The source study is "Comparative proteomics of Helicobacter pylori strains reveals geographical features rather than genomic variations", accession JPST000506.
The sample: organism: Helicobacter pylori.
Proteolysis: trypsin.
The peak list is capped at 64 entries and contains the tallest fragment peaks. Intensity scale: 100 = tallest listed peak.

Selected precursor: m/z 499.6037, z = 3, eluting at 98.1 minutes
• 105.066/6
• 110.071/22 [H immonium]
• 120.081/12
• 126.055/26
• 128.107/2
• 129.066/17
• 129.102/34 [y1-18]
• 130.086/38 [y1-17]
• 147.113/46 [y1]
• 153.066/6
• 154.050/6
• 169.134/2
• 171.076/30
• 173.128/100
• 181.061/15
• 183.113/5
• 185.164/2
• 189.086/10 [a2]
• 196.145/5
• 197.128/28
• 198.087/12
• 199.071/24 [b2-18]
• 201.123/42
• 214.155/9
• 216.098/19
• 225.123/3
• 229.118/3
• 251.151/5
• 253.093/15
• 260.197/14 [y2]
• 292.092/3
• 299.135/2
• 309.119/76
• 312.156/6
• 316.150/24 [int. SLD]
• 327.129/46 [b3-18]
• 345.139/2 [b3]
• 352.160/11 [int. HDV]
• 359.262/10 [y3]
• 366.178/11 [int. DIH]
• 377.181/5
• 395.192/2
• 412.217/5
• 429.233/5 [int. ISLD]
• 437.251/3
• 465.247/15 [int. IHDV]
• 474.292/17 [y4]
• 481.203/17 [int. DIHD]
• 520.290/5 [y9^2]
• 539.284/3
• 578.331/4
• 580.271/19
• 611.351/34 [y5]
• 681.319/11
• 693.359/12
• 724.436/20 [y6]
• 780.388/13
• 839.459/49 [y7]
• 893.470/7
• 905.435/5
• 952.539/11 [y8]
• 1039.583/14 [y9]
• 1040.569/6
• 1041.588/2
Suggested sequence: ESQISLDIHDVIK
Est. probability: 99%
Lower-ranked matches: nothing close
Modified residues: none
Elemental formula: C65H109N17O23
Calculated mass: 1495.7882 Da
Error: +0.7 ppm
Backbone bonds with an ion: 10 of 12
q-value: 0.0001
Neutral mass: 1495.789 Da